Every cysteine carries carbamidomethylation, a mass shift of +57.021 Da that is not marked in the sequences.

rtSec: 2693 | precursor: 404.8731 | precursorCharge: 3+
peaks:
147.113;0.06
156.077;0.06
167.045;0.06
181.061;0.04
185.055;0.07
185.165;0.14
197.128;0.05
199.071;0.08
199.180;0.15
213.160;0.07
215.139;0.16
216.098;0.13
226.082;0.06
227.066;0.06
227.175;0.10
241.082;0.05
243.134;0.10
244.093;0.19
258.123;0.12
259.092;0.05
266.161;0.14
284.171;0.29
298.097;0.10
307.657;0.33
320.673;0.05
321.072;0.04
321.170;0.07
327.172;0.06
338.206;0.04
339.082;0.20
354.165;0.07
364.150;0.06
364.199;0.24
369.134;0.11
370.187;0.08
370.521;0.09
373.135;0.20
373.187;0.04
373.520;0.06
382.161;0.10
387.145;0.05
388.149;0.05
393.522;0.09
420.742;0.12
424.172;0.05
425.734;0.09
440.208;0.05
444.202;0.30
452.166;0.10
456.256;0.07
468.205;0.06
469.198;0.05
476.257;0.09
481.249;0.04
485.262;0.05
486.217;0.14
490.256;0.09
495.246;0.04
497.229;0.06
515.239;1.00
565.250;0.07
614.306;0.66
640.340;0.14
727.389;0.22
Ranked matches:
1. NEELLVACHK [0.99]
Precursor mass error: +0.5 ppm
Share of listed intensity explained: 71%
Cleavages seen: 8 of 9
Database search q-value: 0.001
Residues whose order the peaks leave open: N1-E2
Ions assigned:
147.113,y1
284.171,y2
444.202,y3
515.239,y4
258.123,y4++
614.306,y5
307.657,y5++
727.389,y6
364.199,y6++
420.742,y7++
485.262,y8++
244.093,b2
373.135,b3
486.217,b4
266.161,y2-H2O
497.229,y4-H2O
476.257,y8-H2O++
226.082,b2-H2O
227.066,b2-NH3
468.205,b4-H2O
216.098,a2
185.165,int(LV-CO)
199.180,int(LL-CO)
213.160,int(LV)
215.139,int(EL-CO)
227.175,int(LL)
241.082,int(EE-H2O)
243.134,int(EL)
259.092,int(EE)
298.097,int(CH)
369.134,int(ACH)

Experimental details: The sample originates from Arabidopsis thaliana. The digestion used trypsin.